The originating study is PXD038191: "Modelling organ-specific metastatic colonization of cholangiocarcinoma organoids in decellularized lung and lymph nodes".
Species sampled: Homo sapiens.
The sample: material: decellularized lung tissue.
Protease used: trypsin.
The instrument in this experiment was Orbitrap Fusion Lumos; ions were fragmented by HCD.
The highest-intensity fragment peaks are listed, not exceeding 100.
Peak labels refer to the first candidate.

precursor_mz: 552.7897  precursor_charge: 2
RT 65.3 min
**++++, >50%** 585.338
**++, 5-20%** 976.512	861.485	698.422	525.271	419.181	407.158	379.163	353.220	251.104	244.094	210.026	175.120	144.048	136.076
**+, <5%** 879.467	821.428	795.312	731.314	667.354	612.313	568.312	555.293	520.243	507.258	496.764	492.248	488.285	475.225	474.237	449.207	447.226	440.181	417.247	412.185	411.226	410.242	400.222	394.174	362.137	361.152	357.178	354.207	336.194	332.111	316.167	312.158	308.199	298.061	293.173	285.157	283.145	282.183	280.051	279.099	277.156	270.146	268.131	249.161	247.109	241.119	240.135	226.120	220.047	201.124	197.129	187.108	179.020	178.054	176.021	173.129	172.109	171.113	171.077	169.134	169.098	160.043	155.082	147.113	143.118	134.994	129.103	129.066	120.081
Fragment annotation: 175.120 -> y1+ | 417.247 -> y3+ | 488.285 -> y4+ | 585.338 -> y5+ | 293.173 -> y5++ | 698.422 -> y6+ | 861.485 -> y7+ | 976.512 -> y8+ | 129.066 -> b2+ | 244.094 -> b3+ | 407.158 -> b4+ | 520.243 -> b5+ | 400.222 -> y3-NH3+ | 568.312 -> y5-NH3+ | 379.163 -> a4+ | 492.248 -> a5+ | 169.098 -> internal PA | 249.161 -> internal YI-CO | 251.104 -> internal DY-CO | 277.156 -> internal YI | 279.099 -> internal DY | 282.183 -> internal IPA | 411.226 -> internal PALE | 136.076 -> immonium Y
Interpretation: GADYIPALER
Estimated confidence: very high
Next best: none
Mods: none | Calculated monoisotopic mass: 1103.5611 Da | Error: +3.4 ppm | Explained intensity: 63% | Cleavages seen: 7 of 9 | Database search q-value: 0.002 | Species: Homo sapiens | Peptide ends: one end was not made by the enzyme